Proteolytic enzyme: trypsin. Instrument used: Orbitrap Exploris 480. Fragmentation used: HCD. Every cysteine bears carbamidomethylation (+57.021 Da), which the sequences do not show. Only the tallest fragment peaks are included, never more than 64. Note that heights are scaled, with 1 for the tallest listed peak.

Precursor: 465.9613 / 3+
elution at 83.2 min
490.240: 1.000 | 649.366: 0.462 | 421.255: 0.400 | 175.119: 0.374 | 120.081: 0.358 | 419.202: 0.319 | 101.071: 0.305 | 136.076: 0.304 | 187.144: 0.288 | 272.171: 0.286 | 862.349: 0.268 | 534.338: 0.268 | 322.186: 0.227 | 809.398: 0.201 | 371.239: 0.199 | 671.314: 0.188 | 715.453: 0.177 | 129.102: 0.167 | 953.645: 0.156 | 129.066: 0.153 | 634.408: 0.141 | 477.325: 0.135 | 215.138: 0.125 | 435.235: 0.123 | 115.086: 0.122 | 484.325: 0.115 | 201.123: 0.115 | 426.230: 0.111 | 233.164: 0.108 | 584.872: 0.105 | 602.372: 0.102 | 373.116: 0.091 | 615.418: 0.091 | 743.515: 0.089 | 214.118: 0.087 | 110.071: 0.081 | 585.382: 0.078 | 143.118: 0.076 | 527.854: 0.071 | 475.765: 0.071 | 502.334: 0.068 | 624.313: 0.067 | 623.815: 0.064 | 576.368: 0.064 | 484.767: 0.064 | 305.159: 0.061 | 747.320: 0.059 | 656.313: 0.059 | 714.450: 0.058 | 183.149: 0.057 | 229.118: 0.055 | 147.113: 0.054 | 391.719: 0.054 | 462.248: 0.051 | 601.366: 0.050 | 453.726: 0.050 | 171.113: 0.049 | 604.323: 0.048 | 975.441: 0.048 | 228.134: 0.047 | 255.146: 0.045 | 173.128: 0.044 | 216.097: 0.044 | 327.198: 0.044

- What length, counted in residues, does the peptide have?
  It contains 13 residues.

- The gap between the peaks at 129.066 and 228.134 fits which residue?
  The two peaks differ by 99.068; this matches valine (V), residue mass 99.068.

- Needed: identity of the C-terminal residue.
  R, arginine.

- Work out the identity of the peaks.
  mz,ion
101.07,a2
129.07,b2
175.12,y1
228.13,b3
477.33,y8++
484.33,y4-H2O
502.33,y4
527.85,y9++
576.37,y10-NH3++
584.87,y10++
602.37,b12-H2O++
615.42,y5
634.41,y11++
743.52,y6
953.65,y8

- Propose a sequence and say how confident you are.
  - GAVNTPIKLTLIR	99%
Looks chimeric with: RFDAPCDLVFR (3+), giving y2 322.19, b3 419.20, y3 421.26, b4 490.24, y4 534.34, y5 649.37, b6 747.32, y6 809.40, b7 862.35